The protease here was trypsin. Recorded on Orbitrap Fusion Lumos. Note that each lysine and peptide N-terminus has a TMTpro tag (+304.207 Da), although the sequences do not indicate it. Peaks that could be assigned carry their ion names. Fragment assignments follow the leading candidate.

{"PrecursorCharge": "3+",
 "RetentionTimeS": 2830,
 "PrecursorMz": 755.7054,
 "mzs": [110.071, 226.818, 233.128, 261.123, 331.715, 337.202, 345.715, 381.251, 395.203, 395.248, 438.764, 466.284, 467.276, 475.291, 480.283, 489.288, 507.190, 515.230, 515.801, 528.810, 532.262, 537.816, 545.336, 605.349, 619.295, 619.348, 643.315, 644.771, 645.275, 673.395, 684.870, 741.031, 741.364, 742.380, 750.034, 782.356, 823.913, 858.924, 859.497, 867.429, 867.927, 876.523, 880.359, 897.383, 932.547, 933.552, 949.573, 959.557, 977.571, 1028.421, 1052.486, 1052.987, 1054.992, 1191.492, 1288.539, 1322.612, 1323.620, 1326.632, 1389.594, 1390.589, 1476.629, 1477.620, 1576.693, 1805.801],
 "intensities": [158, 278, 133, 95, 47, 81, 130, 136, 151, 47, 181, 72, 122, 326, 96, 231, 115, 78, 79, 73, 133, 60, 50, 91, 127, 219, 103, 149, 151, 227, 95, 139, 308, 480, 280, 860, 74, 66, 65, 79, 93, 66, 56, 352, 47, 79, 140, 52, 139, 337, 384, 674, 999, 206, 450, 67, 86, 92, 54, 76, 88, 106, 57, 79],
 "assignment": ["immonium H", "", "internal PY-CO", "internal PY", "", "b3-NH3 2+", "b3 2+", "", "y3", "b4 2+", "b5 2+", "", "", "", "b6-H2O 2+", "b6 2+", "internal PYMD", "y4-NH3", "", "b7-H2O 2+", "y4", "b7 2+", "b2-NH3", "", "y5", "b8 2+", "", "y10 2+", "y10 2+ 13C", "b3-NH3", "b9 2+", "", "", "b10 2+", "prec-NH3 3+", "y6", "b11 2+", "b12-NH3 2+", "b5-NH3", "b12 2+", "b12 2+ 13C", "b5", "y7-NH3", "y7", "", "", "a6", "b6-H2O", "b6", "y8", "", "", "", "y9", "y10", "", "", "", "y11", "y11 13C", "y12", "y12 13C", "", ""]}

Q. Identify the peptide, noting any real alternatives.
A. RTQVSTPYMDYSHGYR - 99%

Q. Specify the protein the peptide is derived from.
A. Uncharacterized protein (Bd2005, Q6MLK3), residues 154 to 169.